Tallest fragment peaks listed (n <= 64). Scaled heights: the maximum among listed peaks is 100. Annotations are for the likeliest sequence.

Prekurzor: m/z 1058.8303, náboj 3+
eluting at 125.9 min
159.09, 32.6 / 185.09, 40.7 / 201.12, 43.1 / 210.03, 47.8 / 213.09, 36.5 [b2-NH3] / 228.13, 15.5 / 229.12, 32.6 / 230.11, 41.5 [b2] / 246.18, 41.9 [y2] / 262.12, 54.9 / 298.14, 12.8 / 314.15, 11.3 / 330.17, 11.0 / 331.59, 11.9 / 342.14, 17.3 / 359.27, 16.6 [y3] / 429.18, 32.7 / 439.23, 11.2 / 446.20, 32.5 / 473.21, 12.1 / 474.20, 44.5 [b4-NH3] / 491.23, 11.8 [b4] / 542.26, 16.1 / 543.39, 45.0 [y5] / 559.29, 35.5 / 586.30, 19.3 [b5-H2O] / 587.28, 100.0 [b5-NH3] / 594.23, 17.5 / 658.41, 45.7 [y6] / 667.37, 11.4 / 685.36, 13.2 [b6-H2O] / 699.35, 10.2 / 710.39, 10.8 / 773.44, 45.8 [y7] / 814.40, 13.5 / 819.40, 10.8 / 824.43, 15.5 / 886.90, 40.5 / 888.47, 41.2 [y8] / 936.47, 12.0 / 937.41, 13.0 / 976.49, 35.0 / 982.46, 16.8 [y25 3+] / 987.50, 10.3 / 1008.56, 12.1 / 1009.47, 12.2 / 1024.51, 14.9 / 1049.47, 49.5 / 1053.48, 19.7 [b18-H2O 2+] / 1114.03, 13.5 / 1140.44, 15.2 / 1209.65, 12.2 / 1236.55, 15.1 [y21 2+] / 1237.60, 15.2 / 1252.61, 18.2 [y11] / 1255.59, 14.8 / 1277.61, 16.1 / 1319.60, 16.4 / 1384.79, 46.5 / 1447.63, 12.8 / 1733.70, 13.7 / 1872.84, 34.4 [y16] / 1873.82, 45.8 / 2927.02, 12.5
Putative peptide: QTFNIVEVFSHPDFC(cam)TSNYDN(deam)DIALVK
Confidence in the match: 0.90
Molecular formula: C142H208N34O47S; Intensity explained: 38%; Protein: trypsin (LOC101448046, M4V2E4); Species: Salmo salar; Observed mass: 3173.469 Da; Stretches of unproven order: Q1-T2, F3-N4, I5-V6, E7-H11, P12-T16, S17-Y19, I23-A24, V26-K27

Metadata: The sample was obtained from Salmo salar. Recorded for this sample: material: blood plasma. Proteins were cut into peptides with trypsin. Spectrometer: Q Exactive.